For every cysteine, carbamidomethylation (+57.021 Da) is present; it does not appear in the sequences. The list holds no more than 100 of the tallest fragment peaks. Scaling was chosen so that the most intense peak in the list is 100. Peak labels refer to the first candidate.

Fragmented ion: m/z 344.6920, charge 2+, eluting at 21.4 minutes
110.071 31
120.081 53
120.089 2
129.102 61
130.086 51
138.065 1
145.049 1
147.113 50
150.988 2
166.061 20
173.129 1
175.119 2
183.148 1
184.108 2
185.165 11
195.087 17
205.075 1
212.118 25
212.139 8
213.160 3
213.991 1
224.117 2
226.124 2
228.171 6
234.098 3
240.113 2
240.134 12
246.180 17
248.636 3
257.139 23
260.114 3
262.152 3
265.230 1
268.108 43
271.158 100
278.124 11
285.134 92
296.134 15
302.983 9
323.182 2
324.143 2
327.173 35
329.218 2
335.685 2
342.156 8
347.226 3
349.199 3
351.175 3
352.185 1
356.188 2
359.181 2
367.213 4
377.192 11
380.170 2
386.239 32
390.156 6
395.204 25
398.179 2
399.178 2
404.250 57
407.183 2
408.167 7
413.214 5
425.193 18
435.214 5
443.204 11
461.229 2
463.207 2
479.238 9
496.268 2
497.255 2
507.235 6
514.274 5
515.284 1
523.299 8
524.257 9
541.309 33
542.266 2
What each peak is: imm. H at 110.071; imm. F at 120.081; y1-H2O at 129.102; y1-NH3 at 130.086; y1 at 147.113; internal HG at 195.087; y2-H2O at 228.171; y2 at 246.180; a2 at 257.139; y5-H2O++ at 262.152; y5++ at 271.158; internal HGT-H2O at 278.124; b2 at 285.134; internal HGT at 296.134; b3-H2O at 324.143; y3-H2O at 329.218; p-H2O++ at 335.685; b3 at 342.156; y3 at 347.226; y4-H2O at 386.239; internal HGTV at 395.204; y4 at 404.250; b4-H2O at 425.193; b4 at 443.204; a5 at 514.274; y5-H2O at 523.299; b5-H2O at 524.257; y5 at 541.309; b5 at 542.266
Putative peptide: FHGTVK
Chance of being right: 0.98
Elemental formula: C32H49N9O8; Matched intensity: 73%; Bond coverage: 5 of 5; Protein: Glyceraldehyde-3-phosphate dehydrogenase (GAPDH, P04406); Protein's organism: Homo sapiens; Order taken from the database: none

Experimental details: Biological source: Homo sapiens. Peptides were produced with trypsin as the protease. How were the ions fragmented? By HCD.